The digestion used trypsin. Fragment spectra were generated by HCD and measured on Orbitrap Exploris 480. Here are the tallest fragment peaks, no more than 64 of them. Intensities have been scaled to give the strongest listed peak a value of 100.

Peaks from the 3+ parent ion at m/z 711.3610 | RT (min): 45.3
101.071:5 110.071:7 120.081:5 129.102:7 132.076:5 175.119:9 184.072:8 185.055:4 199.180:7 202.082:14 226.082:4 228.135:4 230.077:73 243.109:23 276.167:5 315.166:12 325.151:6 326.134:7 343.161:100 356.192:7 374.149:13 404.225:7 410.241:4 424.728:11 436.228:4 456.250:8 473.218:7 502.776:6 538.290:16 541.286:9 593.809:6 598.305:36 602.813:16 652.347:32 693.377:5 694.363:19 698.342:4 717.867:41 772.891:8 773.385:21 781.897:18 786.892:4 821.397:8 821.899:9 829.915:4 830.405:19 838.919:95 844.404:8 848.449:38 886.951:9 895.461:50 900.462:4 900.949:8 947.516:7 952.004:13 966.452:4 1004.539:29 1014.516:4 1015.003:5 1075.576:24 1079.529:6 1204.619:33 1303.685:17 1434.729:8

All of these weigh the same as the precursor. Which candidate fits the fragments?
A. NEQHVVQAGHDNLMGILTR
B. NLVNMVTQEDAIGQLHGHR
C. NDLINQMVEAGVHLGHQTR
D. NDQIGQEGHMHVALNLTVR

Choose C, NDLINQMVEAGVHLGHQTR. In terms of matched b and y ions, the counts are 2 for A, 3 for B, 26 for C and 3 for D.

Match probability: 99%
Peak annotations:
101.071	imm. Q
110.071	imm. H
175.119	y1
202.082	a2
228.135	int(IN)
230.077	b2
243.109	int(NQ)
276.167	y2
315.166	a3
325.151	b3-H2O
326.134	b3-NH3
343.161	b3
356.192	int(INQ)
374.149	int(NQM)
404.225	y3
424.728	y7²⁺
436.228	int(LGHQ)
456.250	b4
473.218	int(NQMV)
502.776	y9²⁺
538.290	y10²⁺
541.286	y4
593.809	y11-H2O²⁺
598.305	y5
602.813	y11²⁺
652.347	y12²⁺
693.377	y6-H2O
694.363	y6-NH3
698.342	b6
717.867	y13²⁺
772.891	y14-H2O²⁺
773.385	y14-NH3²⁺
781.897	y14²⁺
829.915	y15-H2O²⁺
830.405	y15-NH3²⁺
838.919	y15²⁺
848.449	y7
886.951	y16-NH3²⁺
895.461	y16²⁺
947.516	y8
952.004	y17²⁺
1004.539	y9
1075.576	y10
1204.619	y11
1303.685	y12
1434.729	y13